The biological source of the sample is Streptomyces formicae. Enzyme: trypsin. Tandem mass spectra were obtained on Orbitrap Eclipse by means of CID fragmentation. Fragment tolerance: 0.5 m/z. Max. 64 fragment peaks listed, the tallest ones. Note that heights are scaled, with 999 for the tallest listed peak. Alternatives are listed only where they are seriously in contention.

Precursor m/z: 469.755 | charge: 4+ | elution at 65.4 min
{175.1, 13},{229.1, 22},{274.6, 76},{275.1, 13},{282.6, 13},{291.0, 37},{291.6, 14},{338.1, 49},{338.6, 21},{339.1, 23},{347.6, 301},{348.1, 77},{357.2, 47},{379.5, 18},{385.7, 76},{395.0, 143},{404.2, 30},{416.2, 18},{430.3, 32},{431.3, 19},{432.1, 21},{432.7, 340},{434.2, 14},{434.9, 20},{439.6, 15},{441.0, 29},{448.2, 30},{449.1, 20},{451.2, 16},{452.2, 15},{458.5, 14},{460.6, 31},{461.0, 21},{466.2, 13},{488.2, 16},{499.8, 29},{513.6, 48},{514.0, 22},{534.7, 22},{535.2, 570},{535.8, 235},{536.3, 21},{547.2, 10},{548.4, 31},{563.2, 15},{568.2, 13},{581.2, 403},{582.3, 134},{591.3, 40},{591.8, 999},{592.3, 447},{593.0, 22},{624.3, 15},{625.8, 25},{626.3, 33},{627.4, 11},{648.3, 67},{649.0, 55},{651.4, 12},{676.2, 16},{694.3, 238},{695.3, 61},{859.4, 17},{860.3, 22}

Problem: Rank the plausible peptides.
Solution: (+304.21)-HRGDIDAILDQYR
Confidence: near certain

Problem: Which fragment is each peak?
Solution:
| m/z | ion |
|---|---|
| 338.1 | y2 |
| 581.2 | y4 |
| 694.3 | y5 |
| 347.6 | y5^2 |
| 404.2 | y6^2 |
| 499.8 | b6^2 |
| 535.2 | b7^2 |
| 591.8 | b8^2 |
| 395.0 | b8^3 |
| 648.3 | b9^2 |
| 432.7 | b9^3 |
| 448.2 | y3-18 |
| 582.3 | y4+i |
| 695.3 | y5+i |

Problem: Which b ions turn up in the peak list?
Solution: b6, b7, b8 and b9.

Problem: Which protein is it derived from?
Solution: Lysine--tRNA ligase (lysS, A0A291QD73), residues 160 to 172.